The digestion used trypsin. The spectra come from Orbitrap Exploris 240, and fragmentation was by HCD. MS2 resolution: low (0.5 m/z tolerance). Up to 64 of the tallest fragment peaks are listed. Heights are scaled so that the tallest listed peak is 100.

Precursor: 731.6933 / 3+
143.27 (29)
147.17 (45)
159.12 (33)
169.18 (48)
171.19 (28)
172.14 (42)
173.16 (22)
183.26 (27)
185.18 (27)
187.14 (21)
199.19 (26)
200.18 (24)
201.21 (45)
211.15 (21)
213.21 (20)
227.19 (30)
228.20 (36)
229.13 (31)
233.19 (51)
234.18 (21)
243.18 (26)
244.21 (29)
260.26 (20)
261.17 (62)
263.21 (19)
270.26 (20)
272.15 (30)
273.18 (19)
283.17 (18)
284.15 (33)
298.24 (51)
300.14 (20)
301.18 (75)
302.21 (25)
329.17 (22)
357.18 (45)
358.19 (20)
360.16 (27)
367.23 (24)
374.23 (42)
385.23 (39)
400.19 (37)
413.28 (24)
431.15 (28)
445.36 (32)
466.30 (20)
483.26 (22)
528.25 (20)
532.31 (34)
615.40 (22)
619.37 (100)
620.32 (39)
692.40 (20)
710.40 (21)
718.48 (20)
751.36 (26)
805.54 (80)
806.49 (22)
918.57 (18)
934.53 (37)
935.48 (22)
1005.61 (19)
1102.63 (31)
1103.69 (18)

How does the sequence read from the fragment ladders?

From precursor m/z 731.6933 and charge 3+, the neutral mass comes to 2192.058 Da.

The y series goes from the C-terminus, and its starting value is water plus a proton (19.018):
y1 147.17: +128.15 = K/Q
y2 260.26: +113.09 = L/I
y3 374.23: +113.97 = N
y4 445.36: +71.13 = A
y5 532.31: +86.95 = S
y6 619.37: +87.06 = S
y7 718.48: +99.11 = V
y8 805.54: +87.06 = S
y9 934.53: +128.99 = E
y10 1005.61: +71.08 = A
y11 1102.63: +97.02 = P
MH+ minus the last y ion: 1090.44 = a gap, not read here

b ladder from the N-terminus, baseline proton = 1.007:
b2 172.14: +171.13 = a gap that fits G + N (order open)
b3 301.18: +129.04 = E
b4 400.19: +99.01 = V
b5 528.25: +128.06 = K/Q
b6 615.40: +87.15 = S

Across the two ladders, b 615.40 to the complement of y 1102.63: 476.04 = a gap, not read here

Sequence with mass gaps: <171.13>EV(K/Q)S<476.04>PAESVSSANL(K/Q). L is written for L/I.

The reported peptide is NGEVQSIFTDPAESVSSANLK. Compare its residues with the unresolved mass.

NG accounts for the 171.13 gap (calc. 171.064).
IFTD accounts for the 476.04 gap (calc. 476.227).
Calculated mass 2192.060 Da; observed 2192.058 Da.

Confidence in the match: firm, 99%
Marked peaks:
147.17: y1
260.26: y2
374.23: y3
445.36: y4
532.31: y5
619.37: y6
718.48: y7
805.54: y8
934.53: y9
1005.61: y10
1102.63: y11
172.14: b2
301.18: b3
400.19: b4
528.25: b5
615.40: b6
243.18: y2-NH3
283.17: b3-H2O
284.15: b3-NH3
710.40: b7-H2O
620.32: y6 iso1
806.49: y8 iso1
935.48: y9 iso1
1103.69: y11 iso1